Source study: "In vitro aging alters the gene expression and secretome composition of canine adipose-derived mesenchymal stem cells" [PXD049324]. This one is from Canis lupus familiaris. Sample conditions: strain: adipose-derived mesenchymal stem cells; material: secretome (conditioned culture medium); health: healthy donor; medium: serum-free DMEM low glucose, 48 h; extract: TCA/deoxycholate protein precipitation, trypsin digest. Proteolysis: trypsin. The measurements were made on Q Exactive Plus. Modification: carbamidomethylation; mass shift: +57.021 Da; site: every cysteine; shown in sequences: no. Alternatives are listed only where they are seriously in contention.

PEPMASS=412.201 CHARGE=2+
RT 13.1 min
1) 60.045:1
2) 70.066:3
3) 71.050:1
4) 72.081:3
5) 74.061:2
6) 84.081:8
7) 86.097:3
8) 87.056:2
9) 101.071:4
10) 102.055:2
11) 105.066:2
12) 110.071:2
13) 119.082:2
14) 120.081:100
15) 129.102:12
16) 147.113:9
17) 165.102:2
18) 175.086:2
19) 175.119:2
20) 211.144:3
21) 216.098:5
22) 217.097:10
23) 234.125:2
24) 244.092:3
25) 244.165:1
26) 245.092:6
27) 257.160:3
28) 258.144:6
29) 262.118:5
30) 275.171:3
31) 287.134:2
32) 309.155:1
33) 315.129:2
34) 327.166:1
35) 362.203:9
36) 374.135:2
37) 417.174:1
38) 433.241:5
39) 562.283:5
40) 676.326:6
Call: FNEASQK
How sure: 0.99
Alternatives: none
Modified residues: none | Molecular formula: C35H54N10O13 | Calculated mass: 822.3872 Da | Intensity explained: 83% | Cleavages seen: 6 of 6 | Residues whose order the peaks leave open: none
Fragment annotation:
- immonium S, 60.045
- immonium K-NH3, 84.081
- immonium N, 87.056
- immonium Q, 101.071
- immonium E, 102.055
- immonium F, 120.081
- y1-H2O, 129.102
- y1, 147.113
- internal SQ, 216.098
- a2, 234.125
- internal NE, 244.092
- b2-NH3, 245.092
- y2-H2O, 257.160
- y2-NH3, 258.144
- b2, 262.118
- y2, 275.171
- internal ASQ, 287.134
- internal NEA, 315.129
- y3, 362.203
- b3-NH3, 374.135
- y4, 433.241
- y5, 562.283
- y6, 676.326